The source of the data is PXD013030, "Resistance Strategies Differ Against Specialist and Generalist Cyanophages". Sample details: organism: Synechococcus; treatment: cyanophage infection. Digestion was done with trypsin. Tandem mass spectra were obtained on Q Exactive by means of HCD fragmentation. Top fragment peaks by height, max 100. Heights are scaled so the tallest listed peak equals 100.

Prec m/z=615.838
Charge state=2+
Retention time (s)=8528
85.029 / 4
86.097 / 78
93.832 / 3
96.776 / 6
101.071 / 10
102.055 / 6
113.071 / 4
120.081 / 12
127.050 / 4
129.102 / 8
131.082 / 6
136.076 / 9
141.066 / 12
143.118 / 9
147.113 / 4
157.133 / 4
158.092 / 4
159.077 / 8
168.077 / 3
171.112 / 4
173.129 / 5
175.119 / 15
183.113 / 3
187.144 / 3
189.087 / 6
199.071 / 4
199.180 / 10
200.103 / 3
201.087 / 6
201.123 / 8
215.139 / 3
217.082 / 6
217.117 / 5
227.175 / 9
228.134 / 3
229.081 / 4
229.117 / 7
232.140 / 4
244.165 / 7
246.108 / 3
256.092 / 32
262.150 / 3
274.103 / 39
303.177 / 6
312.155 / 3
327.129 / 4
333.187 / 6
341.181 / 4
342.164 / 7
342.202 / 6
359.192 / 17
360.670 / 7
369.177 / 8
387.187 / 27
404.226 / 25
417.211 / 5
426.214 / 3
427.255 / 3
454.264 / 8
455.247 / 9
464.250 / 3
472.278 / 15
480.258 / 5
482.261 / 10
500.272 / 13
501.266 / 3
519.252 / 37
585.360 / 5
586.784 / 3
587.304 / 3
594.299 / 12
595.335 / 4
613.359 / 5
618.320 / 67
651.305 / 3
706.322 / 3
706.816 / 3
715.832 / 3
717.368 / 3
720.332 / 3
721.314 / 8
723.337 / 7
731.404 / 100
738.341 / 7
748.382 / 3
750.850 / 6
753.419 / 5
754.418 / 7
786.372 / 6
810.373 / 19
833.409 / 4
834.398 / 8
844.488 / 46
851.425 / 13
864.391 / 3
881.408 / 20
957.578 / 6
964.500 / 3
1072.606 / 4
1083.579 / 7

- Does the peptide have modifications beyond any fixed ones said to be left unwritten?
  None.

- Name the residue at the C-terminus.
  R (arginine).

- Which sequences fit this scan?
  GTDLLLVDTAGR, firm, 99%

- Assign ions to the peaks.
  y7 at 731.404 | immonium L/I at 86.097 | y6 at 618.320 | y8 at 844.488 | b3 at 274.103 | y5 at 519.252 | b3-H2O at 256.092 | b4 at 387.187 | y4 at 404.226 | a4 at 359.192 | a5 at 472.278 | y1 at 175.119 | b5 at 500.272 | b2-H2O at 141.066 | b5-H2O at 482.261 | int(LL-CO) at 199.180 | int(LL) at 227.175 | b4-H2O at 369.177 | b2 at 159.077 | int(DL-CO) at 201.123 | int(DL) at 229.117 | y3 at 303.177 | a2 at 131.082 | int(DLL) at 342.202 | y9 at 957.578 | int(TD) at 217.082 | int(TD-CO) at 189.087 | b6 at 613.359 | a6 at 585.360 | y10 at 1072.606 | y2 at 232.140 | y1-NH3 at 158.092 | int(TD-H2O) at 199.071 | a3 at 246.108

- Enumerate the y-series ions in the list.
  y1, y2, y3, y4, y5, y6, y7, y8, y9 and y10.

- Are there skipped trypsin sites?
  There are none.

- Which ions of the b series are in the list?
  b2, b3, b4, b5 and b6.